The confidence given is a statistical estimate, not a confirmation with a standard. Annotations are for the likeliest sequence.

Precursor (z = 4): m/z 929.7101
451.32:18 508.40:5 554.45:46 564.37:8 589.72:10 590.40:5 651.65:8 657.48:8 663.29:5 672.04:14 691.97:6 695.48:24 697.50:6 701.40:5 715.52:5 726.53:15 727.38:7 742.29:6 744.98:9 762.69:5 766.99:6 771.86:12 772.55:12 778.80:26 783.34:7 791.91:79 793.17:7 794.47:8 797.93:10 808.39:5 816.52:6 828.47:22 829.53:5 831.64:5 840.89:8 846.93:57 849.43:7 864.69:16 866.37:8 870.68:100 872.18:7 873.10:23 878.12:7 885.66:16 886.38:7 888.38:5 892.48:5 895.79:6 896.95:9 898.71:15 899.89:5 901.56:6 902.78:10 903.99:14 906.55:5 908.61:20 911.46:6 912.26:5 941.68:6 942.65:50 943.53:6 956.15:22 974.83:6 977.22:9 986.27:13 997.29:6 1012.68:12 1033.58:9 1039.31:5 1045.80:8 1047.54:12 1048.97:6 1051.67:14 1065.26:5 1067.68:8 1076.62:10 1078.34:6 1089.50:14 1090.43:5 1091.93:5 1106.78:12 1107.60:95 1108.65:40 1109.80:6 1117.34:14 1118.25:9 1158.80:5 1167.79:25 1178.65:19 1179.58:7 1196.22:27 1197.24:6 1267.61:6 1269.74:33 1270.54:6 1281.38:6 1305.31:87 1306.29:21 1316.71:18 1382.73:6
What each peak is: y1 = 451.32, y2 = 564.37, y4 = 794.47, y7 = 1107.60, y7++ = 554.45, y8 = 1178.65, y10 = 1382.73, b9++ = 672.04, b11++ = 771.86, b12++ = 828.47, b14++ = 942.65, b15++ = 986.27, b16++ = 1051.67, b17++ = 1117.34, b18++ = 1167.79, b19++ = 1196.22, b20++ = 1269.74, b21++ = 1305.31, y7-H2O = 1089.50, b5-H2O = 906.55, b15-H2O++ = 977.22, y7-H2O iso1 = 1090.43, y7 iso1 = 1108.65, y8 iso1 = 1179.58
Peptide: [+304.2071]-YRGDQDATMSILDISMMTGFAPDTDDLK[+304.2071] (confidence 99%)
PTMs: a TMTpro tag on the N-terminus and a TMTpro tag on K28 | Formula: C147[13C]14H257N35[15N]4O54S3 | Precursor error: +1.0 ppm | Matched intensity: 40% | Bond coverage: 14 of 27 | Protein: Complement C3 (C3, P01024) | Position in protein: 1392-1419 | Residues the ladder does not order: Y1-M9, S10-I11, D13-I14, P22-T24

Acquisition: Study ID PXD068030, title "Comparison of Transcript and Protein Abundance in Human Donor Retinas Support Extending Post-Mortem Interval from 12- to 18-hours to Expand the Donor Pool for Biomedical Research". In terms of species, the sample is from Homo sapiens. Sample details: material: retina (macular punch inferior to fovea); mixed in multiplex: post-mortem interval 12 h and 18 h, 7 donors; fraction: high pH fraction 29% acetonitrile. Digestion of the proteins employed trypsin. Recorded with CID fragmentation (instrument: Orbitrap Eclipse). Low-resolution MS/MS; allow 0.5 m/z on fragment masses.